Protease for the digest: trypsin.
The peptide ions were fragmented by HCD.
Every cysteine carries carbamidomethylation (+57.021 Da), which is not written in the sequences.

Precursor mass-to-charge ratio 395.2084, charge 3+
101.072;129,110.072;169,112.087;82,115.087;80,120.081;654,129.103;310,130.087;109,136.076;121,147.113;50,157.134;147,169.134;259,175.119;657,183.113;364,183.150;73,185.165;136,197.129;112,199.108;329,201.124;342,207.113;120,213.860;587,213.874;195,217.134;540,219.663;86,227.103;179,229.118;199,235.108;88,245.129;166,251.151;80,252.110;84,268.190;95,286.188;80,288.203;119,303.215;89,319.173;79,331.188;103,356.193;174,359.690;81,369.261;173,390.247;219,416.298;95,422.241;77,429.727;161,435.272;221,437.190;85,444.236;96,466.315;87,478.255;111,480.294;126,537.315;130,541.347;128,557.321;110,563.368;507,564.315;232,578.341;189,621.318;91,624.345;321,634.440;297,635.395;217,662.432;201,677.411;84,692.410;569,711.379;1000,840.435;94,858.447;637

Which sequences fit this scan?
LDPFSSFSKR - secure, 99%

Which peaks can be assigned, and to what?
immonium R-NH3 = 112.087, immonium F = 120.081, y1 = 175.119, a2 = 201.124, b2 = 229.118, y2-NH3 = 286.188, y2 = 303.215, y8+++ = 319.173, y6++ = 356.193, y3 = 390.247, y7++ = 429.727, y8++ = 478.255, y4 = 537.315, y5 = 624.345, y6 = 711.379, y7-H2O = 840.435, y7 = 858.447